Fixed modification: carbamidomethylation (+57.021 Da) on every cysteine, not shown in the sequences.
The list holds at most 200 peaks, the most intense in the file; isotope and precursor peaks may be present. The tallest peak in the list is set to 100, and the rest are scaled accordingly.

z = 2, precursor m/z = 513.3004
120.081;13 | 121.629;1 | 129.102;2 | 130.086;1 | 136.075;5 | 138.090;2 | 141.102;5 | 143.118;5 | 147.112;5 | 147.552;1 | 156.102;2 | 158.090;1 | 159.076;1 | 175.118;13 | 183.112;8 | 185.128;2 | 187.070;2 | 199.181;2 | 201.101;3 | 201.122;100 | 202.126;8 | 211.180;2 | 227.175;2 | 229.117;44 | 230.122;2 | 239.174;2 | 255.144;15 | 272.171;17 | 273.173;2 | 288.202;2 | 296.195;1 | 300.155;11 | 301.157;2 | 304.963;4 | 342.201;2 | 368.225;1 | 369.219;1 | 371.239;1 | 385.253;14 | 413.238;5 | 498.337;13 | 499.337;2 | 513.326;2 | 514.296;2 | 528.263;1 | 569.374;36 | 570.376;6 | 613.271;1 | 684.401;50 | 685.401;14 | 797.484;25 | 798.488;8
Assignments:
ion	m/z
y1 +R	175.118
y2 +P	272.171
y3 +L	385.253
y4 +L	498.337
y5 +A	569.374
y6 +D	684.401
y7 +L	797.484
b2 +DL	229.117
b3 +L	342.201
b5 +DA	528.263
y1-NH3	158.090
y2-NH3	255.144
y3-NH3	368.225
a2	201.122
int DA-CO	159.076
int AL	185.128
int DA	187.070
int LL-CO	199.181
int LL	227.175
int LDA	300.155
int LLDA	413.238
a2 isotope	202.126
b2 isotope	230.122
y2 isotope	273.173
int LDA isotope	301.157
y4 isotope	499.337
y5 isotope	570.376
y6 isotope	685.401
y7 isotope	798.488
Putative IDs: {"DLLDALLPR": "very high, 99%"}
Molecular formula: C46H80N12O14
Error: -5.3 ppm
Organism: Mus musculus
Precursor neutral mass: 1024.586 Da
Residues whose order the peaks leave open: D1-L2

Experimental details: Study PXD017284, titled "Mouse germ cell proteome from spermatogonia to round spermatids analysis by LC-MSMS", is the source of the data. Sampled organism(s): Mus musculus. Experimental condition: material: male germ cells; fraction: fraction 3. The protease here was trypsin. How were the spectra acquired? On Q Exactive HF, using HCD.